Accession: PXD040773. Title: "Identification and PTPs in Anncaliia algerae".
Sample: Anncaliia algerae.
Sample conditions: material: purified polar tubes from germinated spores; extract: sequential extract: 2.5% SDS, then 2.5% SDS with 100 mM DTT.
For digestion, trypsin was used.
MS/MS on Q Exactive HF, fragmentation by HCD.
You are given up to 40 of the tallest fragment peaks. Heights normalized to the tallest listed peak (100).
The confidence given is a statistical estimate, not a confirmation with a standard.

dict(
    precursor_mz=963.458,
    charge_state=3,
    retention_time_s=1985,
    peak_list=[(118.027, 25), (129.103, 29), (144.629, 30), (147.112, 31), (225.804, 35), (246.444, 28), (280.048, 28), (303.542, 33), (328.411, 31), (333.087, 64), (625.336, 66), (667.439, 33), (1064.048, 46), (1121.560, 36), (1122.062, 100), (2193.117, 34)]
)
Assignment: C(+57.02)GDSNIDSPVAVRPTSEAIMYPYFAK
Chance of being right: 0.60
What each peak is:
129.10 → y_1-H2O
147.11 → y_1
333.09 → b_3
625.34 → y_5
1064.05 → y_19 2+
1121.56 → y_20 2+